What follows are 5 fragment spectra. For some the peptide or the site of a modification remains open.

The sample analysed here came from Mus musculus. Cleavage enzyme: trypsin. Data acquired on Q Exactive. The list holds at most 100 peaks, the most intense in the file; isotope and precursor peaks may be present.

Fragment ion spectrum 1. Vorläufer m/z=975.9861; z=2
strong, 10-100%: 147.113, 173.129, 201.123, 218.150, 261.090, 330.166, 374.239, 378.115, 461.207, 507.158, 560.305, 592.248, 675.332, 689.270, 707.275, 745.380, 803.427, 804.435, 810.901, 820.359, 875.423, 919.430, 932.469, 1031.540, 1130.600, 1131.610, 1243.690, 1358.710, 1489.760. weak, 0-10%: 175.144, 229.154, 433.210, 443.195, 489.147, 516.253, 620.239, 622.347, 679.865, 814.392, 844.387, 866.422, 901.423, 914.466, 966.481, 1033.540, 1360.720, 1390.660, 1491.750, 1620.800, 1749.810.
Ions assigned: 147.113 (y1); 218.150 (y2); 374.239 (y4); 560.305 (y6); 675.332 (y7); 803.427 (y8); 932.469 (y9); 1031.540 (y10); 1130.600 (y11); 1243.690 (y12); 622.347 (y12++); 1358.710 (y13); 679.865 (y13++); 1489.760 (y14); 745.380 (y14++); 1620.800 (y15); 810.901 (y15++); 875.423 (y16++); 201.123 (b2); 330.166 (b3); 461.207 (b4); 592.248 (b5); 707.275 (b6); 820.359 (b7); 919.430 (b8); 1390.660 (b12); 914.466 (y9-H2O); 866.422 (y16-H2O++); 443.195 (b4-H2O); 689.270 (b6-H2O); 901.423 (b8-H2O); 173.129 (a2); 433.210 (a4); 966.481 (precursor-H2O++); 261.090 (internal EM); 378.115 (internal MMD); 507.158 (internal EMMD); 804.435 (y8 isotope); 1131.610 (y11 isotope)
What it could be:
1. SIEMMDIVVEKN[Deamidated]GEGVAK selected as M+1 (strong)

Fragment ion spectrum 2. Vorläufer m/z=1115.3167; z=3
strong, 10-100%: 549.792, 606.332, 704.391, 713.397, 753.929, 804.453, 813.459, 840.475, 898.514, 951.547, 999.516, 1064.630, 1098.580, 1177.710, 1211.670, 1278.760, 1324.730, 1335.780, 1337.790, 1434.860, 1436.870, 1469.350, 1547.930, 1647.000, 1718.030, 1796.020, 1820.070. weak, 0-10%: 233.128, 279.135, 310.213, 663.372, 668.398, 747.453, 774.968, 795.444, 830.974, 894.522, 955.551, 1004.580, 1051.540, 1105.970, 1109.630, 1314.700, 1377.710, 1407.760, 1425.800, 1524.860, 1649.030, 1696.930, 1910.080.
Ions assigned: 747.453 (y6); 894.522 (y7); 951.547 (y8); 1064.630 (y9); 1177.710 (y10); 1278.760 (y11); 1335.780 (y12); 668.398 (y12++); 1434.860 (y13); 1547.930 (y14); 1647.000 (y15); 1718.030 (y16); 999.516 (b8); 1098.580 (b9); 549.792 (b9++); 1211.670 (b10); 606.332 (b10++); 1324.730 (b11); 1425.800 (b12); 713.397 (b12++); 1524.860 (b13); 813.459 (b14++); 1696.930 (b15); 1796.020 (b16); 898.514 (b16++); 1004.580 (b18++); 1407.760 (b12-H2O); 704.391 (b12-H2O++); 753.929 (b13-H2O++); 804.453 (b14-H2O++); 840.475 (b15-NH3++)
What it could be:
1. SYLFRNAFVLLTVTAVIVGTILGFALRPYK selected as M+1 (very strong)

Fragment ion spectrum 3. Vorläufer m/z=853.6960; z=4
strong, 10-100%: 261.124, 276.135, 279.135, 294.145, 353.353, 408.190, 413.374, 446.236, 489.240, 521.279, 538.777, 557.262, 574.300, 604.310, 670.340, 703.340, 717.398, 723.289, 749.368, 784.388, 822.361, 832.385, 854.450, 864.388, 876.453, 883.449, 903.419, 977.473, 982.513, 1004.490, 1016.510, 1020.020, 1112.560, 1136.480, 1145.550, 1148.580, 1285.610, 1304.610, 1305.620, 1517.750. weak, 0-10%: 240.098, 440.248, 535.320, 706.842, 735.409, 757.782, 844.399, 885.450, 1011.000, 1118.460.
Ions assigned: 446.236 (y4); 703.340 (y6); 832.385 (y7); 903.419 (y8); 1016.510 (y9); 1145.550 (y10); 1517.750 (y14); 749.368 (b6); 864.388 (b7); 977.473 (b8); 557.262 (y5-H2O); 279.135 (y5-H2O++); 1285.610 (y12-H2O); 1011.000 (y18-NH3++); 408.190 (internal PYF); 521.279 (internal IPYF); 735.409 (internal PYFITL)
What it could be:
1. NIM[Oxidation]NFIDIVAIIPYFITLGTEIAEQEGNQK selected as M+1 (strong)

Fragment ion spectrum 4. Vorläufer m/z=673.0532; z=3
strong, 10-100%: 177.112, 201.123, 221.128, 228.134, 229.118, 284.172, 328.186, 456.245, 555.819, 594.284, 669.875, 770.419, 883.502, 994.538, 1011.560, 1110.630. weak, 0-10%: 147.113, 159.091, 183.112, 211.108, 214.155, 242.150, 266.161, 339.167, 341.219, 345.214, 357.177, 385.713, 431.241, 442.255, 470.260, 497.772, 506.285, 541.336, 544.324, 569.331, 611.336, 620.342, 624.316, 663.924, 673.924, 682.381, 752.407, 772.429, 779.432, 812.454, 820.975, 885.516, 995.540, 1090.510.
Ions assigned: none made
What it could be: unassigned

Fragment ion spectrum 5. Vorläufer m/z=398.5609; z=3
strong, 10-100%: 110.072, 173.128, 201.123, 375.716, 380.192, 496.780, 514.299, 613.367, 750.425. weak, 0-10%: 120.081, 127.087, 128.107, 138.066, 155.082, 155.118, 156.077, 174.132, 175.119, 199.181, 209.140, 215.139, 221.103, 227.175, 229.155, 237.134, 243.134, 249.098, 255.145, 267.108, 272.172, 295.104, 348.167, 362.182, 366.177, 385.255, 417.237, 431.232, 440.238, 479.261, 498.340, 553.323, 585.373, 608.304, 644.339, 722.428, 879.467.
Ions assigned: none made
What it could be: no reliable match